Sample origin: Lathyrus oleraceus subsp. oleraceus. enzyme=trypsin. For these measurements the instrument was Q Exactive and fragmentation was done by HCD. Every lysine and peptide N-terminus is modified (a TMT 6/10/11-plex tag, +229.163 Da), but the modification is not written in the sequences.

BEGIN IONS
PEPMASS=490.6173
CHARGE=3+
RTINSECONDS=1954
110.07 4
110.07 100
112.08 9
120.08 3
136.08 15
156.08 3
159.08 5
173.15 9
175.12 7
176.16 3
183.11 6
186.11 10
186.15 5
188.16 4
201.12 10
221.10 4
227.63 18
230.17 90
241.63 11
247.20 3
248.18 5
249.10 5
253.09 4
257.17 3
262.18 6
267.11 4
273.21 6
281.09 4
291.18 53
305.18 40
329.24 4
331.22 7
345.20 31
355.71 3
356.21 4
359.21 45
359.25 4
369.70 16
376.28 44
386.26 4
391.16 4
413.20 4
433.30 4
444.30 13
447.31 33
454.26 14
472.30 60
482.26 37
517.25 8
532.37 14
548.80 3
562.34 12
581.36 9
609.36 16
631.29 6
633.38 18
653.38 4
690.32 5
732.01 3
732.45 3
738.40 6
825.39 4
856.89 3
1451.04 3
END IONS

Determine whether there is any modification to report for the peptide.
None.

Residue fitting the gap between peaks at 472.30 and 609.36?
They sit 137.06 apart, and that matches histidine (H) (residue mass 137.06).

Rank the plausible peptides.
ELHEVADAK
Confidence in the match: firm, 99%
Runners-up: none close

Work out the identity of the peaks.
376.28: y1+
447.31: y2+
562.34: y3+
633.38: y4+
732.45: y5+
359.21: b1+
472.30: b2+
609.36: b3+
305.18: b3++
738.40: b4+
369.70: b4++
359.25: y1-NH3+
331.22: a1+
444.30: a2+
581.36: a3+
249.10: int HE-H2O
267.11: int HE
110.07: immonium H
230.17: tag ion

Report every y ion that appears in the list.
y1, y2, y3, y4 and y5.

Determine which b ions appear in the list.
b1, b2, b3 and b4.

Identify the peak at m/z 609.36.
The ion observed at m/z 609.36 is b3+. It represents the first 3 residues (ELH), charge 1+.

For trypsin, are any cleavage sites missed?
Zero missed sites.